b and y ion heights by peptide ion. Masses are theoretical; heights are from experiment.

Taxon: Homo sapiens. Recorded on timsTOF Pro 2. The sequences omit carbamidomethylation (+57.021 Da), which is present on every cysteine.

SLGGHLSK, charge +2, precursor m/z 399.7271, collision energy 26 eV
315.1663 88 b4
452.2252 146 b5
541.3093 153 y5
565.3093 53 b6
598.3307 999 y6
711.4148 123 y7

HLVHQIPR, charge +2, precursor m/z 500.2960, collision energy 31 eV
251.1503 77 b2
272.1717 300 y2
350.2187 215 b3
385.2558 353 y3
487.2776 269 b4
513.3143 999 y4
615.3362 323 b5
650.3733 922 y5
728.4202 246 b6
749.4417 622 y6
862.5258 400 y7

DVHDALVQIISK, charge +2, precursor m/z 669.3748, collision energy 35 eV
215.1026 458 b2
234.1448 312 y2
347.2289 656 y3
352.1616 677 b3
460.3130 354 y4
467.1885 510 b4
538.2256 364 b5
588.3715 416 y5
651.3097 874 b6
687.4399 250 y6
750.3781 770 b7
800.5240 999 y7
871.5612 416 y8
878.4366 635 b8
986.5881 364 y9
991.5208 479 b9
1104.6047 104 b10
1123.6470 239 y10